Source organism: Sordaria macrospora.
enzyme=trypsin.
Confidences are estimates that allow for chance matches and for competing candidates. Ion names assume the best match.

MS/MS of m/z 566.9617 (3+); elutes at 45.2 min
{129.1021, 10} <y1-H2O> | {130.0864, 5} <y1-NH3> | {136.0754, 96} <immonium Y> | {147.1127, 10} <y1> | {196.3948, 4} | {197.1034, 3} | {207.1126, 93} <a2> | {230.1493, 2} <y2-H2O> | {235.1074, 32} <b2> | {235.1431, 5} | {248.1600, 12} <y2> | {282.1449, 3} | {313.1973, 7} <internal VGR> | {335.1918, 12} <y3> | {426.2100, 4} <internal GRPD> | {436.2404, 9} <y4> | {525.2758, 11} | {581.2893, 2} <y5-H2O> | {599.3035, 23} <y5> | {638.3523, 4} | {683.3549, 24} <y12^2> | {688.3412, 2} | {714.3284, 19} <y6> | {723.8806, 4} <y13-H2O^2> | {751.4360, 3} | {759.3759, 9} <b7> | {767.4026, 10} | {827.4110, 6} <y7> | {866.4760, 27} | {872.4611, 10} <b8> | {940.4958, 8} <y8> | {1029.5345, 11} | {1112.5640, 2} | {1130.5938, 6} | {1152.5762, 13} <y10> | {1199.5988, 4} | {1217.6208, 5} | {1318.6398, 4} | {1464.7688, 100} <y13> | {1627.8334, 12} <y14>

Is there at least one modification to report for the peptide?
The answer is no.

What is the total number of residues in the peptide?
Peptide length = 15 residues.

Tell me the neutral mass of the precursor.
The neutral mass is 1697.863 Da, from (m/z − 1.00728) × 3.

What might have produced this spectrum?
AYVGRPDLLDYTSTK (99%)

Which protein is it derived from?
Oxidoreductase (SMACR_08481, A0A8S8ZJW1), residues 196 to 210.

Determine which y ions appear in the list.
y1, y2, y3, y4, y5, y6, y7, y8, y10, y12, y13 and y14.

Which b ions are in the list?
b2, b7 and b8.